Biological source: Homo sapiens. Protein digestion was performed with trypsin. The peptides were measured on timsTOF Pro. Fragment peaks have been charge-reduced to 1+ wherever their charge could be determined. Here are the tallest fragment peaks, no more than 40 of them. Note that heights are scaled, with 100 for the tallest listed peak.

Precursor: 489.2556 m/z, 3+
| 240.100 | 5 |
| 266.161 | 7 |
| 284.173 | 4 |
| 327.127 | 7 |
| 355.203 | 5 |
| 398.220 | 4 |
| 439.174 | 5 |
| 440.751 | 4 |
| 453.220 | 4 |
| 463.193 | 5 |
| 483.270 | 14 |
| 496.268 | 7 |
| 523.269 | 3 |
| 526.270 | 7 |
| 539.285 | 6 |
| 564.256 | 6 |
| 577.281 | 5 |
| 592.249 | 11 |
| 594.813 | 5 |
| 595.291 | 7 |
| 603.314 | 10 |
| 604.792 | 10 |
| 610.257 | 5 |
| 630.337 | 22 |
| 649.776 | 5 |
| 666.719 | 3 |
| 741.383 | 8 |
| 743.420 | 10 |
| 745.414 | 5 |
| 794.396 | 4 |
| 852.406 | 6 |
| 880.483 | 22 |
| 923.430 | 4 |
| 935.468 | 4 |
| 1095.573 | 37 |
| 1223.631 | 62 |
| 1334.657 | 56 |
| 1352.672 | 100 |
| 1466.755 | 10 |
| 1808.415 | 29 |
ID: IEQSQHLFQAHK (0.99)
Formula: C65H100N20O19
Calculated monoisotopic mass: 1464.7474 Da
Precursor mass error: -1.6 ppm
Bonds covered: 8 of 11
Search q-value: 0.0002
From protein: Arfaptin-1 (ARFIP1, P53367)
Taxon: Homo sapiens
Observed mass: 1464.745 Da
Order not fixed by the main ion series: S4-Q5, Q9-A10, H11-K12
Fragment ions: 284.173 y2, 483.270 y4, 630.337 y5, 743.420 y6, 880.483 y7, 440.751 y7++, 1095.573 y9, 1223.631 y10, 1352.672 y11, 266.161 y2-H2O, 496.268 y8-NH3++, 539.285 y9-H2O++, 603.314 y10-H2O++, 1334.657 y11-H2O, 398.220 int(HLF)